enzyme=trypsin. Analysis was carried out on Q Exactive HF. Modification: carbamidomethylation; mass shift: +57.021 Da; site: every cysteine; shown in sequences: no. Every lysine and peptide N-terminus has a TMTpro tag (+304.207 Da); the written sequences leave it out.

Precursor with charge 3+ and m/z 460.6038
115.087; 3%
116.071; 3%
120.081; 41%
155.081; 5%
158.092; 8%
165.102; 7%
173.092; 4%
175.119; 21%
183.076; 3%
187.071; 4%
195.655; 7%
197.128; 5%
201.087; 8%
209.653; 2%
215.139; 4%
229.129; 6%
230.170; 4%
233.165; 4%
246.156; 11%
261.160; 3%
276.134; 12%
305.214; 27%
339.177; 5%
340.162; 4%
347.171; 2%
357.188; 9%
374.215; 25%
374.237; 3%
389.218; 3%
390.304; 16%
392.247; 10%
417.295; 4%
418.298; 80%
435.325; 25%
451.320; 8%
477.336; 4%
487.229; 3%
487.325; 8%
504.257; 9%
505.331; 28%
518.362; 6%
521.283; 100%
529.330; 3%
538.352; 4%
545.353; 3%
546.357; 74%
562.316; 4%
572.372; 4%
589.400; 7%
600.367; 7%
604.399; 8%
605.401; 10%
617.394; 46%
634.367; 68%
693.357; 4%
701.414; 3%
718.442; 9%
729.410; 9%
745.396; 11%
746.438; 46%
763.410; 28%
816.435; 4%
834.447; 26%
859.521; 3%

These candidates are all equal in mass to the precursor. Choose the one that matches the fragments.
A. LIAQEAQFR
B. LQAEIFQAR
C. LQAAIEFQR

LQAEIFQAR, option B. Matching the b and y ions to the spectrum gives 4 for A, 12 for B and 6 for C.

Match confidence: 99%
Annotated peaks:
521.283: y4
418.298: b1
546.357: b2
634.367: y5
617.394: b3
746.438: b4
120.081: immonium F
763.410: y6
305.214: whole tag
834.447: y7
374.215: y3
175.119: y1
390.304: a1
276.134: int. FQ
246.156: y2
745.396: y6-H2O
729.410: b4-NH3
718.442: a4
504.257: y4-NH3
357.188: y3-NH3
201.087: int. AE
158.092: y1-NH3
589.400: a3
600.367: b3-NH3
229.129: y2-NH3
518.362: a2
816.435: y7-H2O
233.165: int. IF-CO
173.092: int. AE-CO
859.521: b5
389.218: int. IFQ
183.076: int. AE-H2O
529.330: b2-NH3
261.160: int. IF
347.171: int. FQA